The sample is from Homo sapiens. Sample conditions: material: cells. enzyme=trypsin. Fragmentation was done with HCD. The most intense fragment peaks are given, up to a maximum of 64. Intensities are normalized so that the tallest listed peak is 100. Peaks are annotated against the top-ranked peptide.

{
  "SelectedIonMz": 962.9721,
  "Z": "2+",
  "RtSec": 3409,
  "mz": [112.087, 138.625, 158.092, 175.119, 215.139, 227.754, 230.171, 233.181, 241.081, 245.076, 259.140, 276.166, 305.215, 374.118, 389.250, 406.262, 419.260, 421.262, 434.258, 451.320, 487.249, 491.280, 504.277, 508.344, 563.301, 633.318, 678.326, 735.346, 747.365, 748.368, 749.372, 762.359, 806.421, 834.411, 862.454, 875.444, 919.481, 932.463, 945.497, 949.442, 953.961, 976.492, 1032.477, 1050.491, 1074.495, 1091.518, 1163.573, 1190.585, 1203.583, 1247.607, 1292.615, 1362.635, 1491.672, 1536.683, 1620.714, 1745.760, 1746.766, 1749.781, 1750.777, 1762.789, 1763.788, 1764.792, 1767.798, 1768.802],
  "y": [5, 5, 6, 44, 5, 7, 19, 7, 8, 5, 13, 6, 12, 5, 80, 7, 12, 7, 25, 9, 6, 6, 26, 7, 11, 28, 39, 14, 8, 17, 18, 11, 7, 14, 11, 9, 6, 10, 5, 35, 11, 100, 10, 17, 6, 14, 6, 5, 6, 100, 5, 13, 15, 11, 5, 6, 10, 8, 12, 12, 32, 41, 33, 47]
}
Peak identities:
y1 175.119
y2 276.166
y3 389.250
y4 504.277
y5 633.318
y6 762.359
y7 875.444
y8 976.492
y9 1091.518
y10 1190.585
y11 1247.607
y12 1362.635
y13 1491.672
b1 434.258
b2 563.301
b3 678.326
b4 735.346
b5 834.411
b6 949.442
b7 1050.491
b8 1163.573
b9 1292.615
b11 1536.683
y1-NH3 158.092
y2-NH3 259.140
y4-NH3 487.249
y9-NH3 1074.495
b7-H2O 1032.477
a1 406.262
a5 806.421
p-H2O^2 953.961
internal TI 215.139
internal ED 245.076
internal EED 374.118
R-NH3 immonium 112.087
whole tag 305.215
Peptide call: [TMTpro]-EEDGVDTIEEDLTR
Certainty: firm, 99%
Could also be: nothing close
Mods: a TMTpro tag on the N-terminus
Chemical formula: C73[13C]7H130N18[15N]2O34
Monoisotopic mass: 1923.9234 Da
Matched intensity: 66%
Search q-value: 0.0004
Protein match: Glutamate-rich protein 1 (ERICH1, Q86X53)
Residues: 271-284
Organism: Homo sapiens